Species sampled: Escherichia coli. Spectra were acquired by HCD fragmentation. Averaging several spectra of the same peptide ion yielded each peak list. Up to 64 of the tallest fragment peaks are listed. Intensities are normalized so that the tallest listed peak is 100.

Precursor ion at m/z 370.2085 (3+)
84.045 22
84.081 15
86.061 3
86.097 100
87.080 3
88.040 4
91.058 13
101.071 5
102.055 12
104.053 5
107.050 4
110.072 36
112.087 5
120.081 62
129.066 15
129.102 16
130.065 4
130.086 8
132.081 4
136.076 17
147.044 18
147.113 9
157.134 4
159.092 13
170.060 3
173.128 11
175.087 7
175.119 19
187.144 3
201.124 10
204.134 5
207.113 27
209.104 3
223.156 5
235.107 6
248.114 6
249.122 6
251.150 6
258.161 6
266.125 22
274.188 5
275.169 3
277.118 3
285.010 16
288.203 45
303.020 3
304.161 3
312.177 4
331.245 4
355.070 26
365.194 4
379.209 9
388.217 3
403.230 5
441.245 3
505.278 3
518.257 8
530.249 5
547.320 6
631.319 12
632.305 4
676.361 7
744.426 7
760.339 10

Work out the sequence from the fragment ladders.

Precursor m/z = 370.2085, charge = 3+, neutral mass = 1107.604 Da.

y-ion ladder, read starting at the C-terminus, from H2O plus a proton (19.018):
y1 175.119: +156.101 = R
y2 288.203: +113.084 = L/I
y3 403.230: +115.027 = D
y4 518.257: +115.027 = maybe D
y6 744.426: +226.169 = maybe L/I + L/I
Final y -> MH+: 364.18 = a gap of unknown composition

Combined: [364.18 Da][226.169 Da][115.027 Da]DLR. These steps give only the mass of each gap. Read L as L or I.

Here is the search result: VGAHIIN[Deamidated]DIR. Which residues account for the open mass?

364.18 Da is VGAH, whose residues add up to 364.186.
226.169 Da is II, whose residues add up to 226.168.
115.027 Da is N[Deamidated], whose residues add up to 115.027.
Its calculated mass is 1107.604 Da, and the precursor gives 1107.604.

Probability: 99%
Peak assignments: 175.119 y1 +R, 288.203 y2 +I, 403.230 y3 +D, 518.257 y4 +N[Deamidated], 744.426 y6 +II, 441.245 y7++ +H, 505.278 y9++ +GA, 365.194 b4, 129.102 a2, 266.125 internal GAH, 379.209 internal GAHI, 86.097 L/I immonium, 88.040 D immonium, 110.072 H immonium, 112.087 R-NH3 immonium